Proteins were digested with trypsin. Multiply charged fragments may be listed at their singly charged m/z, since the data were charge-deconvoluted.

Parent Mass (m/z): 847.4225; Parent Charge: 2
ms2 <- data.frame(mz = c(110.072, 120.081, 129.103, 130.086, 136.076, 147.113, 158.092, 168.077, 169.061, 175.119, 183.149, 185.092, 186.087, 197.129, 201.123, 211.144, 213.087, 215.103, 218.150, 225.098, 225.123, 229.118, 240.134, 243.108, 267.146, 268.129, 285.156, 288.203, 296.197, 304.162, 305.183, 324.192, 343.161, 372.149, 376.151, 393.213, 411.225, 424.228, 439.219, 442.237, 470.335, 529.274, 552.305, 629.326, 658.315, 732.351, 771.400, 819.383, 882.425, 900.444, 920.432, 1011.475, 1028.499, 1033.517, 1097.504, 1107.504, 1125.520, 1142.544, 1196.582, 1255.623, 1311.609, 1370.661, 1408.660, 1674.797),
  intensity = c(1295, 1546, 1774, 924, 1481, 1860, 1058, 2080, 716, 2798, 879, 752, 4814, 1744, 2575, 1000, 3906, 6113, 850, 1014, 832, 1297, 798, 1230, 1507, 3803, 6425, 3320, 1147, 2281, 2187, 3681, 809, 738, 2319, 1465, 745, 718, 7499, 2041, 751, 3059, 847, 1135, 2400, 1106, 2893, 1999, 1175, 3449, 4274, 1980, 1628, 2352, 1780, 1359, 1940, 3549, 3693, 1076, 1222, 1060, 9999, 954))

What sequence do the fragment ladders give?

Neutral mass 1692.830 Da (precursor m/z 847.4225, 2+).

y series, read from the C-terminus, starting from water plus a proton (19.018):
y1 147.113: +128.095 = K
y2 218.150: +71.037 = A
y3 305.183: +87.033 = S
y4 442.237: +137.054 = H
y5 529.274: +87.037 = S
y6 658.315: +129.041 = E
y7 771.400: +113.085 = L/I
y8 900.444: +129.044 = E
y9 1028.499: +128.055 = Q
y10 1142.544: +114.045 = N
y11 1255.623: +113.079 = L/I
y12 1370.661: +115.038 = D
Going from the last y ion to the whole peptide (MH+): 323.18 = a gap (residues unknown)

b series | from N-terminus | start H+ (1.007):
b(n) 225.123: +224.116 = a gap (residues unknown)
b(n) 324.192: +99.069 = V
b(n) 439.219: +115.027 = D
b(n) 552.305: +113.086 = L/I

Together the steps give [224.116 Da]VDLNQELESHSAK, with each open stretch written as its mass. Any L could be I.

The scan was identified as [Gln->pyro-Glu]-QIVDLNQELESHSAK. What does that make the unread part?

- [Gln->pyro-Glu]-QI: calculated 224.116, observed 224.116
Whole peptide: calculated 1692.832 Da, measured 1692.830.

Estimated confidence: firm
Fragment ions:
110.072: Imm-H
129.103: y1-H2O
130.086: y1-NH3
147.113: y1
197.129: a2
201.123: y2-NH3
218.150: y2
225.123: b2
296.197: a3
305.183: y3
324.192: b3
343.161: int(DLN)
372.149: int(NQE)
411.225: a4
424.228: y4-H2O
439.219: b4
442.237: y4
529.274: y5
552.305: b5
658.315: y6
771.400: y7
882.425: y8-H2O
900.444: y8
1011.475: y9-NH3
1028.499: y9
1125.520: y10-NH3
1142.544: y10
1255.623: y11
1370.661: y12